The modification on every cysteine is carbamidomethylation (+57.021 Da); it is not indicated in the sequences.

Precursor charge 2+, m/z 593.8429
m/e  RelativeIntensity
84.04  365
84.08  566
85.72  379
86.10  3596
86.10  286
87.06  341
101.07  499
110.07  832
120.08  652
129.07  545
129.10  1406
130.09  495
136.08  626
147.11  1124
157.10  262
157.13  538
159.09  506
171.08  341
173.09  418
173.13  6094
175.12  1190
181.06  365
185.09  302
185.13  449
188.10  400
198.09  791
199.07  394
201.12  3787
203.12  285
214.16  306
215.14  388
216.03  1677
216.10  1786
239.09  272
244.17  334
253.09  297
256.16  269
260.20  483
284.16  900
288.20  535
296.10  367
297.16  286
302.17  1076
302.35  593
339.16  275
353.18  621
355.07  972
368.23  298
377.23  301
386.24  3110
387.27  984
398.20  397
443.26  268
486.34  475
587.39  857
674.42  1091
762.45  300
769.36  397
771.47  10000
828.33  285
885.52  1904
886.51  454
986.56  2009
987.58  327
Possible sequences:
* SLTNPSTVVLR	0.99
Precursor mass error: -0.4 ppm; Matched intensity: 68%; Bond coverage: 9 of 10; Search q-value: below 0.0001; Precursor neutral mass: 1185.671 Da
Peak identities: y1 at 175.12, y2 at 288.20, y3 at 387.27, y4 at 486.34, y5 at 587.39, y6 at 674.42, y7 at 771.47, y7^2 at 386.24, y8 at 885.52, y8^2 at 443.26, y9 at 986.56, b2 at 201.12, b3 at 302.17, y7-H2O^2 at 377.23, b3-H2O at 284.16, b4-H2O at 398.20, a2 at 173.13, PS-CO internal at 157.10, PS internal at 185.09, TN-CO internal at 188.10, TN-H2O internal at 198.09, LT internal at 215.14, TN internal at 216.10, immonium L/I at 86.10, immonium N at 87.06

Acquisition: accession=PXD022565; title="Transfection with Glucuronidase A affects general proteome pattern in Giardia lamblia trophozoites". Sample: Giardia duodenalis assemblage B. Sample conditions: strain: WBC6; material: trophozoites; genotype: wild type (untransfected); medium: modified TYI-S-33. Proteins were cut into peptides with trypsin. The fragmentation method was HCD, and the measurements were made on Q Exactive HF.